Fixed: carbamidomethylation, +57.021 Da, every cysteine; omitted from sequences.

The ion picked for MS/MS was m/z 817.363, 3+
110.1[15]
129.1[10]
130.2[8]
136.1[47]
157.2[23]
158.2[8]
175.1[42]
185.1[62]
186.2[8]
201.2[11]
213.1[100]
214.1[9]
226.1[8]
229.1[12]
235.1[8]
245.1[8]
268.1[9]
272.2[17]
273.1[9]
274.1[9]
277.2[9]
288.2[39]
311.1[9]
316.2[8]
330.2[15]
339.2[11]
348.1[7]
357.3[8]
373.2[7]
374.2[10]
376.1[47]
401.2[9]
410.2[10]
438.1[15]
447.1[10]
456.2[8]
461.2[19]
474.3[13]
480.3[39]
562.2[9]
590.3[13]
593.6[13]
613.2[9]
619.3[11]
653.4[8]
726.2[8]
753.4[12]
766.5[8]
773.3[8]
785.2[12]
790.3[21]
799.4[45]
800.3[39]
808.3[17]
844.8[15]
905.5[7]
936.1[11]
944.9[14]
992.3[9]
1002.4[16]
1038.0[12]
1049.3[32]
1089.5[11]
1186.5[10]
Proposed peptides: {"[Delta:H(2)C(2)]-ADYADSLTENGTHGSDSLESAQR": 0.90}
Intensity explained: 50%
Bond coverage: 13 of 22
Precursor neutral mass: 2449.067 Da
Peak annotations:
110.1[15] Imm-H
129.1[10] n/a
130.2[8] n/a
136.1[47] Imm-Y
157.2[23] n/a
158.2[8] n/a
175.1[42] y1
185.1[62] a2
186.2[8] n/a
201.2[11] n/a
213.1[100] b2
214.1[9] n/a
226.1[8] n/a
229.1[12] n/a
235.1[8] n/a
245.1[8] n/a
268.1[9] n/a
272.2[17] n/a
273.1[9] n/a
274.1[9] n/a
277.2[9] n/a
288.2[39] n/a
311.1[9] n/a
316.2[8] n/a
330.2[15] n/a
339.2[11] n/a
348.1[7] a3
357.3[8] n/a
373.2[7] n/a
374.2[10] y3
376.1[47] b3
401.2[9] n/a
410.2[10] n/a
438.1[15] n/a
447.1[10] b4
456.2[8] n/a
461.2[19] y4
474.3[13] n/a
480.3[39] n/a
562.2[9] b5
590.3[13] y5
593.6[13] n/a
613.2[9] n/a
619.3[11] n/a
653.4[8] n/a
726.2[8] n/a
753.4[12] n/a
766.5[8] n/a
773.3[8] n/a
785.2[12] y22^3 or y15-H2O^2
790.3[21] y7
799.4[45] n/a
800.3[39] n/a
808.3[17] n/a
844.8[15] y16^2
905.5[7] y8
936.1[11] y18-H2O^2
944.9[14] y18^2
992.3[9] b9 or y9
1002.4[16] y19^2
1038.0[12] y20^2
1049.3[32] y10
1089.5[11] n/a
1186.5[10] y11

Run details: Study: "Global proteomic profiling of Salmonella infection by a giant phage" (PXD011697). Biological source: Salmonella phage SPN3US. Conditions of this sample: material: cells; medium: M9CA medium with glucose. Proteins were cut into peptides with trypsin. The mass spectrometer was Orbitrap Fusion Lumos. Fragments were measured at unit resolution, so match them within 0.5 m/z.